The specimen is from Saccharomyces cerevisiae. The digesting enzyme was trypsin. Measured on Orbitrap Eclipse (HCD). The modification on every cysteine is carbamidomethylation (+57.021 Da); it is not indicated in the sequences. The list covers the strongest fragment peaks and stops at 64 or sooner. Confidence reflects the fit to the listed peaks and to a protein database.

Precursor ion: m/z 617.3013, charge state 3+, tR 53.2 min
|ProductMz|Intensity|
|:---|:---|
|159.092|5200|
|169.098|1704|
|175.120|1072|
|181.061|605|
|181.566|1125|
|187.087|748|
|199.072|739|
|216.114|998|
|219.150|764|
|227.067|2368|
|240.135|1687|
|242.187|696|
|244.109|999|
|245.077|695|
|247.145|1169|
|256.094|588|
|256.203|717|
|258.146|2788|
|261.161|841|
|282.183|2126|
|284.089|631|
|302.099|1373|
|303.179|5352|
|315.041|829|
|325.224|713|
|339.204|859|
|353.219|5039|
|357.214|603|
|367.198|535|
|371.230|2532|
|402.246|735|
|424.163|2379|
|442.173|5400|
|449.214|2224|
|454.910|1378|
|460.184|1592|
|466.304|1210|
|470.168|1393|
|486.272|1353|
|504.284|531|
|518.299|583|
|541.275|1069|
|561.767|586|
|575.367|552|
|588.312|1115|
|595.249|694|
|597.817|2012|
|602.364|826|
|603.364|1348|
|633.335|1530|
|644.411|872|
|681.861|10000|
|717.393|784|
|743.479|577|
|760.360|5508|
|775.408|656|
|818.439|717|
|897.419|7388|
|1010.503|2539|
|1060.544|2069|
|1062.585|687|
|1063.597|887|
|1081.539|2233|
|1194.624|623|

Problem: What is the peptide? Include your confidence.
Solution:
- EDGWPALAIHGDK(+42.01)DQR (confidence 0.99)

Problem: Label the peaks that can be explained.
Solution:
Imm-W	159.09
int. PA	169.10
y1	175.12
int. GW-CO	216.11
b2-H2O	227.07
int. GW	244.11
b2	245.08
int. PAL	282.18
b3-H2O	284.09
b3	302.10
y2	303.18
int. PALA	353.22
y7++	449.21
int. PALAI	466.30
b4-H2O	470.17
y9++	541.28
y4	588.31
y10++	597.82
int. PALAIH	603.36
y11++	633.34
y12++	681.86
y6	760.36
y7	897.42
y8	1010.50
y9	1081.54
y10	1194.62

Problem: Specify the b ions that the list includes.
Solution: b2 and b3.